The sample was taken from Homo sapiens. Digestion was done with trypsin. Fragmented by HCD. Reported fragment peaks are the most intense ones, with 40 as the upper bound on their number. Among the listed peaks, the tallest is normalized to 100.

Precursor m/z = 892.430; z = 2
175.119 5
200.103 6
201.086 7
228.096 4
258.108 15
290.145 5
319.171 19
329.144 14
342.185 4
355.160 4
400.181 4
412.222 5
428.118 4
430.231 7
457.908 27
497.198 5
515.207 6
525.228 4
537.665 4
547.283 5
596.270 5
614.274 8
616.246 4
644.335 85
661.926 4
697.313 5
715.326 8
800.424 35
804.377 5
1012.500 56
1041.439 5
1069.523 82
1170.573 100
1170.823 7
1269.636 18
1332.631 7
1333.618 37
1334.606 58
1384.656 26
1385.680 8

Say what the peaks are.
{"y1": 175.119, "AE internal": 201.086, "b3": 258.108, "y3": 319.171, "b4": 329.144, "b5": 400.181, "b6-H2O": 497.198, "b6": 515.207, "y5": 547.283, "b7-H2O": 596.270, "b7": 614.274, "y6": 644.335, "b8-H2O": 697.313, "b8": 715.326, "y8": 800.424, "y10": 1012.500, "b12": 1041.439, "y11": 1069.523, "y12": 1170.573, "y13": 1269.636, "y14": 1384.656}

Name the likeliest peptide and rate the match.
GAEAAN(+0.98)VTGPDGVPVEGSR
Posterior probability: 99%

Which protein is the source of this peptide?
Y-box-binding protein 3 (YBX3, P16989), residues 151 to 169.

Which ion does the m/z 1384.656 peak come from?
It is y14 at m/z 1384.656: the last 14 residues (NVTGPDGVPVEGSR), charge 1+.